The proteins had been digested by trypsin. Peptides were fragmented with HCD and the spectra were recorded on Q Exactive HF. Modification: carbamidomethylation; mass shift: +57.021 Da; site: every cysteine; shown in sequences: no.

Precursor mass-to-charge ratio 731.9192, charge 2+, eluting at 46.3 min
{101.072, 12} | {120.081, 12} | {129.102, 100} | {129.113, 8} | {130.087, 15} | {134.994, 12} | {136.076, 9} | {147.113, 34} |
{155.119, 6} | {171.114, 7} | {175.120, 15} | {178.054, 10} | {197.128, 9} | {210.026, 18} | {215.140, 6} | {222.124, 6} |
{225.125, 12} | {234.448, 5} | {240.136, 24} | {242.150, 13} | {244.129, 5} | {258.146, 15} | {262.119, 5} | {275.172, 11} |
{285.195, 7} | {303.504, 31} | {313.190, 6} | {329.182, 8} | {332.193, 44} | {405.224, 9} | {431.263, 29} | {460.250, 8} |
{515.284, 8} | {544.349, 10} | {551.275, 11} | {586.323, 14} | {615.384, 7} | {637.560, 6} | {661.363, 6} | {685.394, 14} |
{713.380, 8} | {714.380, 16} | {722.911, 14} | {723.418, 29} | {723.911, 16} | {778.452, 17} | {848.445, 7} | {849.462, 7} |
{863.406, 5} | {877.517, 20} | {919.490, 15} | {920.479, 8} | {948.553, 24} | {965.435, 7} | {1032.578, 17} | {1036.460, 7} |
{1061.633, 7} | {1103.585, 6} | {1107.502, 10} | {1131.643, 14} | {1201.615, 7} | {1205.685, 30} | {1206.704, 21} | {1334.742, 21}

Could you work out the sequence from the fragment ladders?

A precursor at m/z 731.9192 with charge 2+ means a neutral mass of 1461.824 Da.

y series, read from the C-terminus, beginning at water plus a proton (19.018):
y1 147.113: +128.095 = K
y2 275.172: +128.059 = Q
y3 332.193: +57.021 = G
y4 431.263: +99.070 = V
y5 544.349: +113.086 = L/I
y6 615.384: +71.035 = A
y7 778.452: +163.068 = Y
y8 877.517: +99.065 = V
y9 948.553: +71.036 = A
y10 1061.633: +113.080 = L/I
y12 1205.685: +144.052 = a gap (could be G + S, in either order)
y13 1334.742: +129.057 = E
Remaining mass between the last y ion and MH+: 128.09 = K

b series | from N-terminus | start H+ (1.007):
b2 258.146: +257.139 = a gap (could be E + K, or R + T, in either order)
b? 515.284: +257.138 = a gap (could be E + K, or R + T, in either order)
b? 586.323: +71.039 = A
b? 685.394: +99.071 = V
b? 848.445: +163.051 = Y
b? 919.490: +71.045 = A
b? 1032.578: +113.088 = L/I
b? 1131.643: +99.065 = V
From the final b ion to the full peptide (MH+, water subtracted): 313.18 = a gap (residues unknown)

Result: KE[gap 144.052]LAVYALVGQK, incomplete where a mass is shown. I and L are not distinguished.

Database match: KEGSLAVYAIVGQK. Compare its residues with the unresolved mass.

144.052 Da is GS, whose residues add up to 144.053.
Whole peptide: calculated 1461.819 Da, measured 1461.824.

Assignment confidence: 99%
Ions assigned: 101.07 [immonium Q]; 129.10 [y1-H2O]; 130.09 [y1-NH3]; 136.08 [immonium Y]; 147.11 [y1]; 171.11 [AV internal]; 240.14 [b2-H2O]; 258.15 [b2]; 275.17 [y2]; 329.18 [GSLA internal]; 332.19 [y3]; 431.26 [y4]; 460.25 [b9^2]; 515.28 [b5]; 544.35 [y5]; 586.32 [b6]; 615.38 [y6]; 685.39 [b7]; 722.91 [prec-H2O^2]; 778.45 [y7]; 848.45 [b8]; 877.52 [y8]; 919.49 [b9]; 948.55 [y9]; 1032.58 [b10]; 1061.63 [y10]; 1131.64 [b11]; 1205.69 [y12]; 1334.74 [y13]